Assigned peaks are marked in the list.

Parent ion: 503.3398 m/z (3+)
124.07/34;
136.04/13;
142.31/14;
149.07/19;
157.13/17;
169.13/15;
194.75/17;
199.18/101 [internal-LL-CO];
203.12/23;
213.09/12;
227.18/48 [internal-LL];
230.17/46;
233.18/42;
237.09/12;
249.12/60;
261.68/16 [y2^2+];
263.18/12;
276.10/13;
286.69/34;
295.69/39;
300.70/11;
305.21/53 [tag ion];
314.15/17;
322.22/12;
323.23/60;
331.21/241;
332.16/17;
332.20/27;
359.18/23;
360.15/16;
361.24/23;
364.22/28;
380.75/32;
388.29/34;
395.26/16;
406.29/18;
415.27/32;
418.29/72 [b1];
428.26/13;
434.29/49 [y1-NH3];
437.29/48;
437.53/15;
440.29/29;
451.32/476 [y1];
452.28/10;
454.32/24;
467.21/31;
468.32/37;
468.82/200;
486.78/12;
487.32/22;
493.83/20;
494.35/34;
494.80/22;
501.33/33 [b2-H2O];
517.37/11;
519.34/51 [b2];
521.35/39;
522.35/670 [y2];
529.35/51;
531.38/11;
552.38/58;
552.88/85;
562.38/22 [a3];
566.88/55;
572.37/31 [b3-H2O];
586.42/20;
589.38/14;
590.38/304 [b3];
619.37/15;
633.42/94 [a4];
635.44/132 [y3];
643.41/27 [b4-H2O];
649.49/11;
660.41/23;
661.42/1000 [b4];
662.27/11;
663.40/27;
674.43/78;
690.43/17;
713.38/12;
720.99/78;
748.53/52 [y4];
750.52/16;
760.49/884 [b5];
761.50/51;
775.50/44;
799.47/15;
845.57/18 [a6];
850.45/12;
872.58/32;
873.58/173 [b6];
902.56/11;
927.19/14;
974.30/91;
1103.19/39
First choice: [TMTpro]-LTAAVLLAK[TMTpro] [confident, 99%]
Theoretical neutral mass: 1506.9994 Da | Share of listed intensity explained: 63% | Backbone bonds with an ion: 8 of 8 | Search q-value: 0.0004 | Precursor neutral mass: 1506.998 Da

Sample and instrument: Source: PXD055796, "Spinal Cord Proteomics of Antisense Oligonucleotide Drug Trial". Source organism: Homo sapiens. Experimental condition: run type: fraction series; material: spinal cord tissue; extract: high-pH reversed-phase peptide fraction; fraction: 49. Cleavage enzyme: trypsin. MS instrument: Orbitrap Astral | fragmentation: HCD.